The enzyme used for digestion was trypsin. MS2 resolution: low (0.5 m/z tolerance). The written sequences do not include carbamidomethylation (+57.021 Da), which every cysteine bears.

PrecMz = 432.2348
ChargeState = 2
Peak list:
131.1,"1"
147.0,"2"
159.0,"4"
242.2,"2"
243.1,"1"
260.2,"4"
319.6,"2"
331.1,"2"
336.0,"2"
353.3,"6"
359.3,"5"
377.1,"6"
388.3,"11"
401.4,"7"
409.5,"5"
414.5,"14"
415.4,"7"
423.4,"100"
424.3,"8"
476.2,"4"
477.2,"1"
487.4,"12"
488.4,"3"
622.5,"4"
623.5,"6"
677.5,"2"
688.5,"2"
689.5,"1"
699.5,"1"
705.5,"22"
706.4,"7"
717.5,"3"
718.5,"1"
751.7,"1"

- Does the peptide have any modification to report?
  Yes, the following: dioxidation on W3.

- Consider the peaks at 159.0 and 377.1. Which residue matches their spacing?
  The residue matching the gap of 218.1 is tryptophan (W) with dioxidation, residue mass 218.1.

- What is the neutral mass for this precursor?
  With 1.00728 as the proton mass, (m/z − 1.00728) × 2 = 862.455 Da.

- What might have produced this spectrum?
  1. GTW(diox)VQLK | strong, 90%

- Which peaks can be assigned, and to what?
  147.0 = y1+, 159.0 = b2+, 242.2 = y2-H2O+, 260.2 = y2+, 353.3 = y5++, 359.3 = b3-H2O+, 377.1 = b3+, 388.3 = y3+, 423.4 = precursor-H2O++, 476.2 = b4+, 477.2 = b4+ isotope, 487.4 = y4+, 488.4 = y4+ isotope, 705.5 = y5+, 706.4 = y5+ isotope, 717.5 = b6+, 718.5 = b6+ isotope

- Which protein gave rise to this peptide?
  Large ribosomal subunit protein eL21 (RPL21, P46778), residues 123 to 129.

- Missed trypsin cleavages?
  No.

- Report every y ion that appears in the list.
  y1, y2, y3, y4 and y5.

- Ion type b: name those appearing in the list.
  b2, b3, b4 and b6.